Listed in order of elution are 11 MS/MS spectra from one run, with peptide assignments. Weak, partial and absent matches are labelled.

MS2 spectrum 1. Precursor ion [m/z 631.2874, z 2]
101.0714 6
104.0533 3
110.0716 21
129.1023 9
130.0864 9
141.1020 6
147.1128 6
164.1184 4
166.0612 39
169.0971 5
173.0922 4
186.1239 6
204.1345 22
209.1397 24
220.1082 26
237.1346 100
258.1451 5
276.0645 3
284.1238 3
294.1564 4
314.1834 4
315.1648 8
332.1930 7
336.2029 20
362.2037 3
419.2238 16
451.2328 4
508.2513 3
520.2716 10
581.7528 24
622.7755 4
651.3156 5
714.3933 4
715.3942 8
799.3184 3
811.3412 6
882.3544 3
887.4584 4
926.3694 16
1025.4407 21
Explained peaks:
- 204.1345: y1
- 332.1930: y2
- 419.2238: y3
- 520.2716: y4
- 651.3156: y5
- 811.3412: y6
- 926.3694: y7
- 1025.4407: y8
- 581.7528: y9++
- 237.1346: b2
- 336.2029: b3
- 451.2328: b4
- 186.1239: y1-H2O
- 314.1834: y2-H2O
- 315.1648: y2-NH3
- 209.1397: a2
- 622.7755: precursor-NH3++
- 276.0645: internal-DC(cam)
- 101.0714: Imm-Q
- 104.0533: Imm-M
- 110.0716: Imm-H
Candidate peptides:
- VHVDC(cam)MTSQK(cam) - low
- VHVDC(cam)M(cam)TSQK - very low
Localization is not certain.

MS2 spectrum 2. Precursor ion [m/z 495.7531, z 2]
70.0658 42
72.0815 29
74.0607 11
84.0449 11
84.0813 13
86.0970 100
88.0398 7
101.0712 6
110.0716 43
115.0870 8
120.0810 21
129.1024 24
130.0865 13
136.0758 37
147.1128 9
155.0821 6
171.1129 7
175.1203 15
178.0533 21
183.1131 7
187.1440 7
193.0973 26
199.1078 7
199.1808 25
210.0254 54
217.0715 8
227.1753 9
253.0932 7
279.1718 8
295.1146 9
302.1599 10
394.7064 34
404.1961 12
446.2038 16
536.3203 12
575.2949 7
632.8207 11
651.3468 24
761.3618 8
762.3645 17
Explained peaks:
- 175.1203: y1
- 536.3203: y4
- 651.3468: y5
- 394.7064: y6++
- 74.0607: a1
- 86.0970: Imm-L/I
- 88.0398: Imm-D
- 110.0716: Imm-H
- 120.0810: Imm-F
Candidate peptides:
- TTHDLTFR - medium

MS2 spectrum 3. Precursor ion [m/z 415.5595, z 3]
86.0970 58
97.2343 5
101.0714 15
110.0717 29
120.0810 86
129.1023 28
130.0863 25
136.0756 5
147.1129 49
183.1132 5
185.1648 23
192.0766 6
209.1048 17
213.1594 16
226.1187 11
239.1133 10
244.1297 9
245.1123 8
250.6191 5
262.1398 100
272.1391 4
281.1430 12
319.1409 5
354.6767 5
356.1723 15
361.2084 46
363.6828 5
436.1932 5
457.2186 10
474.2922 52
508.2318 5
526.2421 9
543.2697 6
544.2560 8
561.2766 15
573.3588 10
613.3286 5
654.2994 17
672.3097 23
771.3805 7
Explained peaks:
- 147.1129: y1
- 262.1398: y2
- 361.2084: y3
- 474.2922: y4
- 573.3588: y5
- 356.1723: b3
- 457.2186: b4
- 544.2560: b5
- 672.3097: b6
- 771.3805: b7
- 129.1023: y1-H2O
- 130.0863: y1-NH3
- 244.1297: y2-H2O
- 245.1123: y2-NH3
- 526.2421: b5-H2O
- 654.2994: b6-H2O
- 185.1648: internal-VL-CO
- 209.1048: internal-AH
- 213.1594: internal-VL
- 239.1133: internal-HT
- 86.0970: Imm-L/I
- 101.0714: Imm-Q
- 110.0717: Imm-H
- 120.0810: Imm-F
Candidate peptides:
- FAHTSQVLVDK - high

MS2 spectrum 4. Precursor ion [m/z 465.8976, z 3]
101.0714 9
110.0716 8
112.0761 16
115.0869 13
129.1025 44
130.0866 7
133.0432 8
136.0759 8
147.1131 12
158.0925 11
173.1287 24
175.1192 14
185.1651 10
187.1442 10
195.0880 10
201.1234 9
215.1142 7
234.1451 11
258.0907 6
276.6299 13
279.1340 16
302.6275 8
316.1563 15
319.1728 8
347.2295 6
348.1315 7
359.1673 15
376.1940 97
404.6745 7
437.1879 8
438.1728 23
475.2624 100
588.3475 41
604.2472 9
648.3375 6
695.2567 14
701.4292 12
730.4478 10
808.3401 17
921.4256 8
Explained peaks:
- 175.1192: y1
- 319.1728: y3
- 376.1940: y4
- 475.2624: y5
- 588.3475: y6
- 701.4292: y7
- 195.0880: b2
- 438.1728: b4
- 695.2567: b6
- 348.1315: b6++
- 808.3401: b7
- 404.6745: b7++
- 921.4256: b8
- 158.0925: y1-NH3
- 215.1142: y2-NH3
- 359.1673: y4-NH3
- 258.0907: internal-PC(cam)
- 101.0714: Imm-Q
- 110.0716: Imm-H
- 133.0432: Imm-C(cam)
Candidate peptides:
- GHN(deam)QPC(cam)LLVGSGR - fairly high

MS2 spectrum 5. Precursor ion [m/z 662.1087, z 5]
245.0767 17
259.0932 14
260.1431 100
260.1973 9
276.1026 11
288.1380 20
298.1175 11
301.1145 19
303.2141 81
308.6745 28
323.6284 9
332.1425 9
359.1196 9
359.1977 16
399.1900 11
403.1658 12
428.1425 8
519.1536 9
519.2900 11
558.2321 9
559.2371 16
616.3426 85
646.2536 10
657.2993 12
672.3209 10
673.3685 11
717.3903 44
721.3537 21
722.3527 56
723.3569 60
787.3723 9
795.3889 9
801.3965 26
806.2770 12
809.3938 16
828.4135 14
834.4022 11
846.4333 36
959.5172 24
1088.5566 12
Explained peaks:
- 303.2141: y2
- 519.2900: y4
- 616.3426: y5
- 308.6745: y5++
- 717.3903: y6
- 359.1977: y6++
- 846.4333: y7
- 959.5172: y8
- 1088.5566: y9
- 809.3938: y14++
- 801.3965: y21+++
- 288.1380: b2
- 403.1658: b3
- 646.2536: b5
- 806.2770: b6
- 828.4135: y7-H2O
- 245.0767: internal-DE
- 359.1196: internal-DEN
- 399.1900: internal-PVSD
- 519.1536: internal-DENC(cam)
Candidate peptides:
- (cam)-MVDENC(cam)VGFDHTVKPVSDMELETPTDKR - low

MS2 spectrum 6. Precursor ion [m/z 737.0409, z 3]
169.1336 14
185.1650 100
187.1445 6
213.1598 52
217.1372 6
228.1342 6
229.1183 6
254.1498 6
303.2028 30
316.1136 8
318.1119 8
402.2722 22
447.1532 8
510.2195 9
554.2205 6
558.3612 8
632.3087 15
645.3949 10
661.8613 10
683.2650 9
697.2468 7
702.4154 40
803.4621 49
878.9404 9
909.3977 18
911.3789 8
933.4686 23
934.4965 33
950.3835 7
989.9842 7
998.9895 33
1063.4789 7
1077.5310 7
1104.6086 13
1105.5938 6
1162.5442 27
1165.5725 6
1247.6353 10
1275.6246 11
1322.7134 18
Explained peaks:
- 303.2028: y3
- 402.2722: y4
- 558.3612: y6
- 645.3949: y7
- 702.4154: y8
- 803.4621: y9
- 934.4965: y10
- 1104.6086: y12
- 933.4686: y19++
- 998.9895: y20++
- 213.1598: b2
- 909.3977: b8
- 1162.5442: b11
- 1275.6246: b12
- 989.9842: y20-H2O++
- 185.1650: a2
- 1247.6353: a12
- 229.1183: internal-EV
- 254.1498: internal-PVG
- 316.1136: internal-GEE
- 318.1119: internal-MGE
- 447.1532: internal-MGEE
Candidate peptides:
- VIMGEEVEPVGLMTGSGVVGVK plus a sodium ion in place of a proton (+21.982 Da), site not determined - fairly high

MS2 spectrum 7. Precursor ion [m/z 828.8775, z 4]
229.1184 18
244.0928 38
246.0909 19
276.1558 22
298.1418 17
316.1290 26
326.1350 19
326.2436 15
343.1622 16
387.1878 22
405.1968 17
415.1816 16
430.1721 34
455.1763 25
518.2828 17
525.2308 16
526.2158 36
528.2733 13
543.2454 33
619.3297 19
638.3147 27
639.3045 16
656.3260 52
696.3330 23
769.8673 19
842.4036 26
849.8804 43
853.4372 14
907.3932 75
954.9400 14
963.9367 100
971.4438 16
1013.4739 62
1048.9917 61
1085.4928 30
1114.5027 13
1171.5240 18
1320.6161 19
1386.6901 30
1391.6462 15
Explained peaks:
- 276.1558: y2
- 405.1968: y3
- 518.2828: y4
- 619.3297: y5
- 853.4372: y7
- 1320.6161: y11
- 1391.6462: y12
- 696.3330: y12++
- 769.8673: y13++
- 849.8804: y14++
- 907.3932: y15++
- 963.9367: y16++
- 1013.4739: y17++
- 1048.9917: y18++
- 1114.5027: y19++
- 1171.5240: y20++
- 244.0928: b2
- 343.1622: b3
- 543.2454: b5
- 656.3260: b6
- 842.4036: b7
- 971.4438: b8
- 1085.4928: b9
- 387.1878: y3-H2O
- 954.9400: y16-H2O++
- 326.1350: b3-NH3
- 455.1763: b4-NH3
- 525.2308: b5-H2O
- 526.2158: b5-NH3
- 638.3147: b6-H2O
- 639.3045: b6-NH3
- 229.1184: internal-VE
- 246.0909: internal-NM
- 316.1290: internal-WE
- 415.1816: internal-DVEA
- 430.1721: internal-WEN
Candidate peptides:
- QDVEALWENMAVIDC(cam)FASDH(cam)APHTLEEK - low
- QDVEALWENMAVIDC(cam)FASD(cam)HAPHTLEEK - very low
Localization is not certain.

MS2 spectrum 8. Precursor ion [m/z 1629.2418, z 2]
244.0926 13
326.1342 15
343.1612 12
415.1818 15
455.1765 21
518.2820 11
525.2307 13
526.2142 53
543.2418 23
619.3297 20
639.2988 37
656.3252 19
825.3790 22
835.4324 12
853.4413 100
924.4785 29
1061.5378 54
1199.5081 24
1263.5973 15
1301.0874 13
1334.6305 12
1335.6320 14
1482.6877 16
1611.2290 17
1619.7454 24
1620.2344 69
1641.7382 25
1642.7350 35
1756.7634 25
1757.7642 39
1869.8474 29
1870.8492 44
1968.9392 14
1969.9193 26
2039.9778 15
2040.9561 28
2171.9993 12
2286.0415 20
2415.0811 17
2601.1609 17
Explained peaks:
- 518.2820: y4
- 619.3297: y5
- 853.4413: y7
- 924.4785: y8
- 1061.5378: y9
- 1263.5973: y11
- 1334.6305: y12
- 1641.7382: y14
- 1756.7634: y15
- 1869.8474: y16
- 2415.0811: y21
- 2601.1609: y22
- 244.0926: b2
- 343.1612: b3
- 543.2418: b5
- 656.3252: b6
- 835.4324: y7-H2O
- 326.1342: b3-NH3
- 455.1765: b4-NH3
- 525.2307: b5-H2O
- 526.2142: b5-NH3
- 639.2988: b6-NH3
- 825.3790: b7-NH3
- 1199.5081: b10-H2O
- 1482.6877: b13-H2O
- 1757.7642: b15-H2O
- 1620.2344: precursor-NH3++
- 415.1818: internal-DVEA
- 1335.6320: y12 isotope
- 1642.7350: y14 isotope
- 1870.8492: y16 isotope
Candidate peptides:
- QDVEALWEN(deam)MAVIDC(cam)FASDHAPHTLEEK picked at isotope +1 - medium
- QDVEALWENMAVIDC(cam)FASDHAPHTLEEK picked at isotope +2 - very low
The extra dalton could be deamidation or an isotope peak.

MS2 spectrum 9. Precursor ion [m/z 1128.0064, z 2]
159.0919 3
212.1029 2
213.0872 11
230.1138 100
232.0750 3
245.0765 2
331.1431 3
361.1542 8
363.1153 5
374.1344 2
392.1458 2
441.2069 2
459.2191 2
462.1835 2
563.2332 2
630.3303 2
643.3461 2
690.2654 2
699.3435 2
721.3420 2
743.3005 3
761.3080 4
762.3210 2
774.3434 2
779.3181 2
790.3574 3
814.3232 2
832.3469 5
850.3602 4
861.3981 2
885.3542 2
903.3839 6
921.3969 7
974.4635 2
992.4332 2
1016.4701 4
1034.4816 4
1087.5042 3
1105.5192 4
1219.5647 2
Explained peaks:
- 230.1138: y2
- 361.1542: y3
- 245.0765: b2
- 392.1458: b3
- 779.3181: b8
- 850.3602: b9
- 921.3969: b10
- 1034.4816: b11
- 1105.5192: b12
- 1219.5647: b14
- 212.1029: y2-H2O
- 213.0872: y2-NH3
- 374.1344: b3-H2O
- 761.3080: b8-H2O
- 832.3469: b9-H2O
- 903.3839: b10-H2O
- 1016.4701: b11-H2O
- 1087.5042: b12-H2O
- 232.0750: internal-C(cam)A
- 331.1431: internal-VC(cam)A
- 363.1153: internal-C(cam)AM
- 462.1835: internal-MVC(cam)A
Candidate peptides:
- EDFASGTAAALAGGITMVC(cam)AMPN - fairly high

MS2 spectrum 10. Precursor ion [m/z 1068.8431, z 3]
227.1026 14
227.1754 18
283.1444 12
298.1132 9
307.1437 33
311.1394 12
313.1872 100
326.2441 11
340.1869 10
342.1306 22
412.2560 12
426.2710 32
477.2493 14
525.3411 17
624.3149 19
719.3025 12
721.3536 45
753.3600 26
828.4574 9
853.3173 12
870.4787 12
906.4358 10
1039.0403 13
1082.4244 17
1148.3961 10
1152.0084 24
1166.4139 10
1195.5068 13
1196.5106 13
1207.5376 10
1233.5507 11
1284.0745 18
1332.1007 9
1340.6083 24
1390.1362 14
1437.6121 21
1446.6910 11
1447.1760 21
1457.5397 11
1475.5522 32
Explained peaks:
- 307.1437: y2
- 477.2493: y4
- 624.3149: y5
- 753.3600: y6
- 1475.5522: y12
- 1152.0084: y20++
- 1233.5507: y21++
- 1284.0745: y22++
- 1340.6083: y23++
- 1390.1362: y24++
- 1446.6910: y25++
- 313.1872: b3
- 426.2710: b4
- 525.3411: b5
- 1457.5397: y12-H2O
- 1332.1007: y23-NH3++
- 227.1754: internal-IL
- 326.2441: internal-ILV
Candidate peptides:
- AQILVLTYPLIGNYGIPPDEMDEFGLC(cam)K + a calcium ion in place of two protons (+37.947 Da) (site open) - low

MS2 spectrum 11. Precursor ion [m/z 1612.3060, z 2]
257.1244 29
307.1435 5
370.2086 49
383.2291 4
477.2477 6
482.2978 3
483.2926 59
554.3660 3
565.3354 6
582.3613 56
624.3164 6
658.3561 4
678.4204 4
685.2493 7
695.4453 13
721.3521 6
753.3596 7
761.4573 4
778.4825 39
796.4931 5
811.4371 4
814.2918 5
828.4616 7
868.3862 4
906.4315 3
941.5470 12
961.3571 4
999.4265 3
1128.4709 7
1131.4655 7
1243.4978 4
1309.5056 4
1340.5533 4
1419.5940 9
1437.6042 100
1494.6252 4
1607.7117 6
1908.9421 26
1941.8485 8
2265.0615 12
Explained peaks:
- 307.1435: y2
- 477.2477: y4
- 624.3164: y5
- 753.3596: y6
- 868.3862: y7
- 999.4265: y8
- 1128.4709: y9
- 1243.4978: y10
- 1340.5533: y11
- 1437.6042: y12
- 1607.7117: y14
- 1941.8485: y17
- 2265.0615: y20
- 257.1244: b2
- 370.2086: b3
- 483.2926: b4
- 582.3613: b5
- 695.4453: b6
- 796.4931: b7
- 1419.5940: y12-H2O
- 565.3354: b5-NH3
- 678.4204: b6-NH3
- 778.4825: b7-H2O
- 941.5470: b8-H2O
- 554.3660: a5
- 658.3561: internal-PLIGNY
- 685.2493: internal-PPDEMD
Candidate peptides:
- (cam)-AQILVLTYPLIGNYGIPPDEMDEFGLC(cam)K - medium

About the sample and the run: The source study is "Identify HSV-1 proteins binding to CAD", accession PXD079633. Sampled organism(s): Homo sapiens. The sample: strain: HEK293T; material: cell lysate; genotype: overexpression of Flag-tagged CAD; treatment: HSV-1 infection. Protein cleavage by trypsin. The spectra come from Q Exactive, and fragmentation was by HCD.